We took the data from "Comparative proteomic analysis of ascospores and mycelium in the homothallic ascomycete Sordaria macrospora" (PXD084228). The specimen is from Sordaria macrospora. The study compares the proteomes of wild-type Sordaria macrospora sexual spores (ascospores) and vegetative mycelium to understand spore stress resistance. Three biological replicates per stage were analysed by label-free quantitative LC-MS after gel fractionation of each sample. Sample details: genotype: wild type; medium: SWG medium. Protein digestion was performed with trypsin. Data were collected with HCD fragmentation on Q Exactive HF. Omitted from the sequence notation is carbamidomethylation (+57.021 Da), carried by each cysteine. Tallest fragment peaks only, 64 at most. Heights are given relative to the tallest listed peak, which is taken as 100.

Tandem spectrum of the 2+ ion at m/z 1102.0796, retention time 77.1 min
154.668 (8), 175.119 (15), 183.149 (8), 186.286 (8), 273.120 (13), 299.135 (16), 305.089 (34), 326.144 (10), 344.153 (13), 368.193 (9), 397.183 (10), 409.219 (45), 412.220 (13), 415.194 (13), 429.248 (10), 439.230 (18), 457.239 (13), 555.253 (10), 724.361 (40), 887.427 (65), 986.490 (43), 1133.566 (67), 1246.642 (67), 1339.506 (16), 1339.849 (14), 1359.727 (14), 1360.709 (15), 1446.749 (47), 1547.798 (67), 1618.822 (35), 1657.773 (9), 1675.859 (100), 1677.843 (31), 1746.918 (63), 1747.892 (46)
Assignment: LASGGAAGATSLLFVYSLDYAR
Conf.: 99%
Could also be: nothing close
Molecular formula: C100H155N25O31
Theoretical neutral mass: 2202.1321 Da
Bonds covered: 13 of 21
From protein: ADP/ATP translocase (SMACR_08176, A0A8S8ZKH8)
Organism: Sordaria macrospora
Observed mass: 2202.145 Da
Specificity: one end was not made by the enzyme
Residues whose order the peaks leave open: L1-A6, S17-D19, Y20-A21
Explained peaks:
y1+ 175.119
ASGG internal 273.120
b5-H2O+ 368.193
y3+ 409.219
b6-H2O+ 439.230
b6+ 457.239
y6+ 724.361
y7+ 887.427
y8+ 986.490
y9+ 1133.566
y10+ 1246.642
y11+ 1359.727
y12+ 1446.749
y13+ 1547.798
y14+ 1618.822
y15+ 1675.859
y16+ 1746.918